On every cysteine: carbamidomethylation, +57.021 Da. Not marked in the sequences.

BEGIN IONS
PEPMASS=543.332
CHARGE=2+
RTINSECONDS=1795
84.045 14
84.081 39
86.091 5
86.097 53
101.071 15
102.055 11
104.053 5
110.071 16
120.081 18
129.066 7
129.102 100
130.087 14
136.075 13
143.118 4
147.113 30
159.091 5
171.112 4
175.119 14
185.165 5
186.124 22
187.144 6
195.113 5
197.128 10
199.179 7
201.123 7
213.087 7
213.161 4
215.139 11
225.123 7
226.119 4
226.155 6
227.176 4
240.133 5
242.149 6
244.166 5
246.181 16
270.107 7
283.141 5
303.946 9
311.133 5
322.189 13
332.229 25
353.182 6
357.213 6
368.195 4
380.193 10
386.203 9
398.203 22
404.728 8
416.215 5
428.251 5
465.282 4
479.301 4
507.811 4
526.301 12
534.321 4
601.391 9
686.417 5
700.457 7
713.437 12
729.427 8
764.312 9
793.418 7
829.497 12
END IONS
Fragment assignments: {"y1": 147.113, "y2": 246.181, "y5": 601.391, "y6": 700.457, "y7": 829.497, "y8^2": 479.301, "y9^2": 507.811, "b2": 129.066, "b4": 386.203, "y1-H2O": 129.102, "y1-NH3": 130.087, "y3-H2O": 357.213, "b3-NH3": 240.133, "b4-H2O": 368.195, "a2": 101.071, "precursor-H2O^2": 534.321, "imm(E-H2O)": 84.045, "imm(K-NH3)": 84.081, "imm(L/I)": 86.097, "imm(E)": 102.055}
Likeliest peptide: AGKEVLLEVK (confidence 0.99)
Mods: none | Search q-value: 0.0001

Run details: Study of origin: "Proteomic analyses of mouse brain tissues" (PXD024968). The sample analysed here came from Mus musculus. For digestion, trypsin was used. Data were collected with HCD fragmentation on Q Exactive HF.